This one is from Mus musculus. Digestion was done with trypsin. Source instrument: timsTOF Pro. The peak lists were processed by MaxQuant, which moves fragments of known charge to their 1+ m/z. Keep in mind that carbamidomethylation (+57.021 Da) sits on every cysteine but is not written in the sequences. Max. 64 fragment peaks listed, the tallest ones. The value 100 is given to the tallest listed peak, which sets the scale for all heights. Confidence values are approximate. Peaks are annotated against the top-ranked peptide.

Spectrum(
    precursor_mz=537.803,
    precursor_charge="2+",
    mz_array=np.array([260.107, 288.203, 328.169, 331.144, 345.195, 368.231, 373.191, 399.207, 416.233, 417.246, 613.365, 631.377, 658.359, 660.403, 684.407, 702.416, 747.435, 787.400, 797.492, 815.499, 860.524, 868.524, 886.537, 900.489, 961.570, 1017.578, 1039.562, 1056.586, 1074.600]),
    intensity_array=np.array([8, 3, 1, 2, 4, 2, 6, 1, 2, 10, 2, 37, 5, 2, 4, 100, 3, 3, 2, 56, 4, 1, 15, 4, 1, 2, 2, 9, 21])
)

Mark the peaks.
m/z 288.203: y2 +IR
m/z 417.246: y3 +E
m/z 631.377: y4 +K(hib)
m/z 702.416: y5 +A
m/z 815.499: y6 +L
m/z 886.537: y7 +A
m/z 1017.578: y8 +M
m/z 260.107: b3 +GMA
m/z 373.191: b4 +L
m/z 658.359: b6 +AK(hib)
m/z 787.400: b7 +E
m/z 900.489: b8 +I
m/z 613.365: y4-18
m/z 684.407: y5-18
m/z 797.492: y6-18
m/z 868.524: y7-18
m/z 345.195: a4
m/z 1074.600: precursor

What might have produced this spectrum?
GMALAK(hib)EIR
How sure: highly likely

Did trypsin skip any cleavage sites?
No missed cleavages.

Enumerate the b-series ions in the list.
b3, b4, b6, b7 and b8.

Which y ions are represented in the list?
y2, y3, y4, y5, y6, y7 and y8.